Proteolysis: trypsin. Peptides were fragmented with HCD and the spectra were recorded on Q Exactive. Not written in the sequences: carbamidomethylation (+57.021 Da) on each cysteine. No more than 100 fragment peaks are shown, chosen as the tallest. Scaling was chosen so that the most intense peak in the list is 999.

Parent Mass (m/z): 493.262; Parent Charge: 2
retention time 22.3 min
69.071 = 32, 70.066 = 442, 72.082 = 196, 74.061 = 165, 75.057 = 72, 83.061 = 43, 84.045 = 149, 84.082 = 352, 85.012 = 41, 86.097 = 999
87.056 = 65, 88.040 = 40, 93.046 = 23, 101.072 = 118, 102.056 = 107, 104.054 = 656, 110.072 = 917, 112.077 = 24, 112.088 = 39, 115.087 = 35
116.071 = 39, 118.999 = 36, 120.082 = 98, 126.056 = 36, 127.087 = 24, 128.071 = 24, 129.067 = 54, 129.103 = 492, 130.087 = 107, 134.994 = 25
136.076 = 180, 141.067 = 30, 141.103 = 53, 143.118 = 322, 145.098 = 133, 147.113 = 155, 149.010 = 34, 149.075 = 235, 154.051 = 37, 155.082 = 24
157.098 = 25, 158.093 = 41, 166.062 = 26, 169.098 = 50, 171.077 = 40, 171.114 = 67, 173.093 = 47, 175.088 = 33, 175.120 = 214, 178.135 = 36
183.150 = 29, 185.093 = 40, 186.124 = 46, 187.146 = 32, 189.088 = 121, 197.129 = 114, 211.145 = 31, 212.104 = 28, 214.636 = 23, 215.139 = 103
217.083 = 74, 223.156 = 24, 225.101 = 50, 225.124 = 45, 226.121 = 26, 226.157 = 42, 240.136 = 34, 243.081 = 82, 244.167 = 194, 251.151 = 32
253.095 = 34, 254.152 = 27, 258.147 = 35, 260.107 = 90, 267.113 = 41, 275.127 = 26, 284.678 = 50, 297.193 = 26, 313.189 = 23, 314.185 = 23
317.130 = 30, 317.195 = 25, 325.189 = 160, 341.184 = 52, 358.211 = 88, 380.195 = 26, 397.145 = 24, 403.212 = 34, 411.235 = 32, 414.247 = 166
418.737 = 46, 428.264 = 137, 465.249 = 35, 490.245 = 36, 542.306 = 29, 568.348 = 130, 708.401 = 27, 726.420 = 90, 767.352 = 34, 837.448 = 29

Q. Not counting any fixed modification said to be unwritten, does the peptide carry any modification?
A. No, there is none to report.

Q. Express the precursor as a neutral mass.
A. 984.509 Da, obtained as 2 × (m/z − 1.00728).

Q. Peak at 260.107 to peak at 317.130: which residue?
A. The gap comes to 57.023. The residue that fits is glycine (G), residue mass 57.021.

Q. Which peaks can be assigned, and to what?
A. 147.113 [y1] | 244.167 [y2] | 358.211 [y3] | 568.348 [y5] | 284.678 [y5(2+)] | 726.420 [y7] | 260.107 [b2] | 317.130 [b3] | 129.103 [y1-H2O] | 130.087 [y1-NH3] | 226.157 [y2-H2O] | 341.184 [y3-NH3] | 708.401 [y7-H2O] | 837.448 [y8-NH3] | 418.737 [y8-H2O(2+)] | 243.081 [b2-NH3] | 325.189 [PLN internal] | 70.066 [imm. P] | 74.061 [imm. T] | 84.045 [imm. Q-NH3] | 84.082 [imm. K-NH3] | 86.097 [imm. L/I] | 87.056 [imm. N] | 101.072 [imm. Q] | 104.054 [imm. M]

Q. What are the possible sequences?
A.
  MQGTPLNPK | secure, 99%

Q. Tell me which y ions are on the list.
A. y1, y2, y3, y5 and y7.